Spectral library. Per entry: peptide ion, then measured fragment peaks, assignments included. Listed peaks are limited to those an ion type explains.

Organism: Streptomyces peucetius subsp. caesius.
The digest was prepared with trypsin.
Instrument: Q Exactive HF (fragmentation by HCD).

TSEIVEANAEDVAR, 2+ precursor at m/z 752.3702
1073.527(999) y10
974.455(787) y9
300.120(781) b3-H2O
318.130(779) b3
845.412(771) y8
175.119(600) y1
171.077(421) b2-H2O
774.379(385) y7
345.224(278) y3
189.087(244) b2
431.213(197) b4
1186.604(195) y11
660.333(190) y6
403.216(155) a4
589.296(141) y5
199.072(134) internal-SE-H2O
460.253(127) y4
158.092(121) y1-NH3
312.153(107) internal-SEI-H2O
217.081(106) internal-SE
413.204(96) b4-H2O
330.168(92) internal-SEI
161.092(83) a2
Confidence: very strong

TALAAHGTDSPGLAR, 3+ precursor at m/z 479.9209
145.097(999) a2
110.072(626) immonium H
873.444(543) y9
175.119(464) y1
173.092(367) b2
600.346(332) y6
157.134(305) internal-AL-CO
505.751(250) y10++
185.128(219) internal-AL
513.317(199) y5
416.263(165) y4
257.162(158) y5++
209.103(145) internal-AH
816.421(112) y8
195.088(109) internal-HG
1010.500(99) y10
246.157(95) y2
633.330(90) y13++
181.109(88) internal-AH-CO
131.082(85) internal-GT-CO
158.093(84) y1-NH3
280.139(83) internal-AAH
576.791(79) y12++
185.092(77) internal-SP
159.076(77) internal-GT
496.750(76) y10-H2O++
541.271(68) y11++
Confidence: very strong

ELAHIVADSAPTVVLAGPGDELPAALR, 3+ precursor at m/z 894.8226
1095.580(999) y11
1038.557(830) y10
527.330(522) y5
989.505(490) b10-H2O
1007.518(471) b10
1166.617(439) y12
769.459(278) y7
643.843(271) b13-H2O++
594.307(241) b12-H2O++
640.418(223) y6
1187.602(198) b12-H2O
1279.706(165) y13
941.509(158) y9
519.785(147) y10++
564.316(144) b5
199.108(126) internal-PT
663.383(123) b6
884.480(122) y8
270.110(114) internal-PGD
280.166(114) internal-PTV-H2O
849.450(107) b8
603.311(103) b12++
451.233(99) b4
936.475(97) b9
1205.620(92) b12
288.204(89) y2
397.248(89) internal-PTVV
918.469(85) b9-H2O
1304.690(82) b13
327.131(82) internal-GPGD
510.304(74) y5-NH3
298.175(71) internal-PTV
734.412(69) b7
1286.661(66) b13-H2O
1403.743(62) b14
495.256(58) b10-H2O++
213.160(57) internal-IV
504.265(53) b10++
399.151(52) internal-PGDE
512.233(51) internal-PGDEL
212.103(51) internal-GPG
Confidence: very strong

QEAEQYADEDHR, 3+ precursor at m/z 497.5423
136.076(999) immonium Y
312.179(781) y2
175.120(358) y1
201.088(351) internal-EA
173.092(274) internal-EA-CO
742.315(263) y6
671.275(261) y5
240.097(227) b2-H2O
556.247(178) y4
568.237(172) b5-H2O
329.146(157) b3
905.373(110) y7
311.135(104) b3-H2O
258.108(104) b2
427.207(102) y3
241.083(99) b2-NH3
110.072(97) immonium H
294.168(82) y2-H2O
371.659(77) y6++
508.711(75) y8-NH3++
269.622(56) y4-H2O++
Confidence: very strong